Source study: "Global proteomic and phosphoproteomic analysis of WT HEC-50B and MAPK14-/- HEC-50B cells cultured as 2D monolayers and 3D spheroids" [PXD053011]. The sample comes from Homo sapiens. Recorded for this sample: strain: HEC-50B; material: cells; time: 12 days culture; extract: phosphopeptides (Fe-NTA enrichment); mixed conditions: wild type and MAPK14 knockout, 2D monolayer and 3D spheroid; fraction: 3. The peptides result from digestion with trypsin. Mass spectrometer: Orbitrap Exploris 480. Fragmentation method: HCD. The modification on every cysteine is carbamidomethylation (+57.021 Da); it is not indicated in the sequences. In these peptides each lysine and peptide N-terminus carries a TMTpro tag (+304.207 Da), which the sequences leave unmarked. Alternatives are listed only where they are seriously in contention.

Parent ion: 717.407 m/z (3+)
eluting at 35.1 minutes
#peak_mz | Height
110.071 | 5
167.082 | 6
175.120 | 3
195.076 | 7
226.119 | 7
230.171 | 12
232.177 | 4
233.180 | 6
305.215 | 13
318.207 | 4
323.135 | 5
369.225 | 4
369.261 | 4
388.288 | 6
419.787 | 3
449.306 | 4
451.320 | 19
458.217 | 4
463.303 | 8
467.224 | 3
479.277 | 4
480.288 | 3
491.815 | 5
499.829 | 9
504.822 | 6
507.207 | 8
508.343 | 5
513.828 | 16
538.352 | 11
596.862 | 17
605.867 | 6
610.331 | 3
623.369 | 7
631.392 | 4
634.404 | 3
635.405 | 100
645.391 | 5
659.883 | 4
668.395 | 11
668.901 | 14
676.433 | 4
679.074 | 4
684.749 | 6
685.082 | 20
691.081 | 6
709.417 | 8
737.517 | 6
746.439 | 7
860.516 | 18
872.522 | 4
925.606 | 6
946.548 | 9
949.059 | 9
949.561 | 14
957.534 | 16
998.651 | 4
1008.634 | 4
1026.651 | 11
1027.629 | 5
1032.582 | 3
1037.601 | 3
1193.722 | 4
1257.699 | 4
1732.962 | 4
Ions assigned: 635.405 y3, 451.320 y1, 860.516 y5, 596.862 b6-H3PO4²⁺, 513.828 b4²⁺, 305.215 tag ion, 1026.651 b4, 538.352 y2, 709.417 b8-H3PO4²⁺, 463.303 b3²⁺, 746.439 y4-NH3, 226.119 internal PQ, 504.822 b4-H2O²⁺, 925.606 b3, 737.517 b1, 684.749 precursor-H3PO4³⁺, 645.391 b7-H3PO4²⁺, 998.651 a4, 1008.634 b4-H2O, 318.207 y3²⁺, 369.261 b1²⁺, 419.787 b2²⁺
What it could be:
  KTSTPS[Phospho]PQPSK, 95%
Backbone bonds with an ion: 8 of 10; Protein match: Structural maintenance of chromosomes protein 5 (SMC5, Q8IY18); Residues: 7-17; Organism: Homo sapiens